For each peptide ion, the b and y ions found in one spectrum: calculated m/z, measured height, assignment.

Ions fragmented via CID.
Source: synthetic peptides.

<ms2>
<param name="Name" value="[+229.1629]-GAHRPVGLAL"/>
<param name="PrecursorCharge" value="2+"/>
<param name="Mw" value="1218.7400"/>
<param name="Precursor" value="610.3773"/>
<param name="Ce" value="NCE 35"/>
<masses>203.139 287.192 358.229 374.724 424.259 431.767 452.769 467.285 495.288 509.311 544.830 569.366 651.389 725.467 847.510 862.526 904.531 933.563 1017.616</masses>
<heights>0.010 0.060 0.120 0.020 0.050 0.010 0.180 0.080 0.480 0.580 1.000 0.180 0.180 0.090 0.010 0.160 0.010 0.070 0.030</heights>
<ann>"y2" "b1" "b2" "b5 2+" "b6 2+" "y8 2+" "b7 2+" "y9 2+" "b3" "b8 2+" "b9 2+" "y6" "b4" "y7" "b6" "y8" "b7" "y9" "b8"</ann>
</ms2>

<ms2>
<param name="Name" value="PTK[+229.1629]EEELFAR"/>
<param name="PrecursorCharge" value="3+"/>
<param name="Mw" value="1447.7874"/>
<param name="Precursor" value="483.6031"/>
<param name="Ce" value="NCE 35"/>
<masses>175.119 199.108 246.156 278.686 343.208 382.701 393.224 407.729 447.222 472.250 506.309 528.792 556.366 602.327 625.851 635.351 637.845 676.375 685.408 764.394 814.451 893.436</masses>
<heights>0.130 0.140 0.070 0.240 0.510 0.030 0.600 0.690 0.030 0.600 0.570 0.140 0.090 0.060 0.760 0.860 0.130 1.000 0.050 0.330 0.030 0.160</heights>
<ann>"y1" "b2" "y2" "b3 2+" "b4 2+" "y6 2+" "y3" "b5 2+" "y7 2+" "b6 2+" "y4" "b7 2+" "b3" "b8 2+" "y8 2+" "y5" "b9 2+" "y9 2+" "b4" "y6" "b5" "y7"</ann>
</ms2>

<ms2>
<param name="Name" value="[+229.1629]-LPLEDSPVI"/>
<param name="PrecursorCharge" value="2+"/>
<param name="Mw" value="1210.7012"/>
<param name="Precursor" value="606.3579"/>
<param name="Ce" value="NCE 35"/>
<masses>328.223 343.254 415.255 530.282 553.391 682.434 797.461 869.461 884.493 1080.614</masses>
<heights>0.454 0.182 0.091 0.045 0.045 0.091 0.136 0.136 1.000 0.182</heights>
<ann>"y3" "b1" "y4" "y5" "b3" "b4" "b5" "y8" "b6" "b8"</ann>
</ms2>

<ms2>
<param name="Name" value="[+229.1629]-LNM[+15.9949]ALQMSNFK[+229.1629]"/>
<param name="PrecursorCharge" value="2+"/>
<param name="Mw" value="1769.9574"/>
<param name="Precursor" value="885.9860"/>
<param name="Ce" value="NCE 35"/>
<masses>376.276 523.344 724.419 855.460 983.518 1096.602 1167.639</masses>
<heights>0.250 0.250 0.500 1.000 0.500 0.250 0.250</heights>
<ann>"y1" "y2" "y4" "y5" "y6" "y7" "y8"</ann>
</ms2>

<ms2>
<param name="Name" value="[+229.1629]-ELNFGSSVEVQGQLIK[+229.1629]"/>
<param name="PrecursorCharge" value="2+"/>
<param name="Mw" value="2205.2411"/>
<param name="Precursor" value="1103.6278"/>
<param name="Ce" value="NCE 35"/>
<masses>359.213 376.276 472.297 489.360 586.340 602.444 730.502 733.408 787.524 790.430 810.962 867.983 877.462 915.582 924.525 964.494 1014.651 1063.562 1143.693 1192.605 1242.762 1291.673 1329.794 1416.826 1419.732 1473.847 1476.753 1604.812 1620.916 1717.896 1734.959 1830.980 1848.043</masses>
<heights>0.250 0.770 0.280 0.450 0.600 0.360 0.140 0.500 0.880 0.380 0.030 0.030 0.400 0.710 0.020 0.570 0.840 0.630 0.760 1.000 0.320 0.850 0.390 0.270 0.530 0.660 0.190 0.290 0.380 0.410 0.230 0.550 0.150</heights>
<ann>"b1" "y1" "b2" "y2" "b3" "y3" "y4" "b4" "y5" "b5" "y13 2+" "y14 2+" "b6" "y6" "y15 2+" "b7" "y7" "b8" "y8" "b9" "y9" "b10" "y10" "y11" "b11" "y12" "b12" "b13" "y13" "b14" "y14" "b15" "y15"</ann>
</ms2>

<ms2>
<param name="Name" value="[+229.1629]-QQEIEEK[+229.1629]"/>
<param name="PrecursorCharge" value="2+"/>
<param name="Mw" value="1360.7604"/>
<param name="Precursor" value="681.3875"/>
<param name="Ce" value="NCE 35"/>
<masses>358.229 376.276 486.287 505.318 615.330 634.361 728.414 747.445 857.457 876.488 986.499 1004.546</masses>
<heights>0.330 0.830 0.130 0.770 1.000 0.370 0.300 0.730 0.430 0.370 0.910 0.600</heights>
<ann>"b1" "y1" "b2" "y2" "b3" "y3" "b4" "y4" "b5" "y5" "b6" "y6"</ann>
</ms2>

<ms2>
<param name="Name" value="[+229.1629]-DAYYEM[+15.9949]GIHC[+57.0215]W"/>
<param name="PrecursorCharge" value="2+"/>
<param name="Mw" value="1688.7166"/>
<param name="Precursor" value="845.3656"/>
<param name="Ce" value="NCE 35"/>
<masses>345.197 365.128 416.234 502.187 579.298 663.305 672.292 673.271 742.361 743.321 819.328 871.404 948.370 1018.439 1075.460 1111.434 1188.544 1274.497 1325.603 1345.534</masses>
<heights>0.098 0.146 0.049 0.317 0.122 0.683 0.293 0.049 0.171 1.000 0.073 0.268 0.024 0.098 0.171 0.049 0.634 0.024 0.146 0.049</heights>
<ann>"b1" "y2" "b2" "y3" "b3" "b9 2+" "y5" "y10 2+" "b4" "b10 2+" "y6" "b5" "y7" "b6" "b7" "y8" "b8" "y9" "b9" "y10"</ann>
</ms2>

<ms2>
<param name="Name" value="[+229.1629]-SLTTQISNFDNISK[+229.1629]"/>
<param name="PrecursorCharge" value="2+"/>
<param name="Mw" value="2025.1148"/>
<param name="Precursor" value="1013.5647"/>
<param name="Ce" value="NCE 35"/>
<masses>317.202 376.276 430.286 463.308 531.334 576.392 577.306 632.382 633.848 690.435 697.878 760.440 805.462 855.467 873.524 952.530 960.556 1066.573 1074.599 1153.605 1221.668 1266.689 1336.695 1394.748 1450.738 1495.795 1563.822 1596.843 1650.854 1709.927</masses>
<heights>0.070 0.170 0.160 0.320 0.190 0.090 0.020 0.170 0.020 1.000 0.010 0.670 0.270 0.030 0.630 0.190 0.550 0.230 0.140 0.890 0.180 0.450 0.880 0.170 0.130 0.280 0.240 0.210 0.130 0.090</heights>
<ann>"b1" "y1" "b2" "y2" "b3" "y3" "y8 2+" "b4" "y9 2+" "y4" "y10 2+" "b5" "y5" "y13 2+" "b6" "y6" "b7" "y7" "b8" "y8" "b9" "y9" "b10" "y10" "b11" "y11" "b12" "y12" "b13" "y13"</ann>
</ms2>

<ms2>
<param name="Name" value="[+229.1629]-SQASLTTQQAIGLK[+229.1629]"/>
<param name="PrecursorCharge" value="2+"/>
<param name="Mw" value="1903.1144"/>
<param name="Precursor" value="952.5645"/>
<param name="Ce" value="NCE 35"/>
<masses>317.202 376.276 445.261 489.360 516.298 546.381 603.330 659.465 716.414 730.502 817.462 858.561 918.509 986.620 1046.568 1087.667 1174.627 1188.715 1245.664 1301.799 1358.748 1388.831 1415.769 1459.868 1528.853 1587.927</masses>
<heights>0.080 0.420 0.180 0.140 0.230 1.000 0.350 0.420 0.400 0.380 0.330 0.270 0.140 0.180 0.210 0.320 0.330 0.490 0.460 0.170 0.580 0.210 0.180 0.120 0.220 0.060</heights>
<ann>"b1" "y1" "b2" "y2" "b3" "y3" "b4" "y4" "b5" "y5" "b6" "y6" "b7" "y7" "b8" "y8" "b9" "y9" "b10" "y10" "b11" "y11" "b12" "y12" "b13" "y13"</ann>
</ms2>

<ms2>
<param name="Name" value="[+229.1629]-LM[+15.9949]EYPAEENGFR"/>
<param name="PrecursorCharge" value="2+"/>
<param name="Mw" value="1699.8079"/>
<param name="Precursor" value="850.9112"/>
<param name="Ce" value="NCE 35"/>
<masses>343.254 493.252 619.332 622.294 782.396 919.427 1079.528 1082.490 1208.571</masses>
<heights>0.333 0.667 0.667 0.667 0.667 1.000 0.667 1.000 0.333</heights>
<ann>"b1" "y4" "b3" "y5" "b4" "y8" "b7" "y9" "b8"</ann>
</ms2>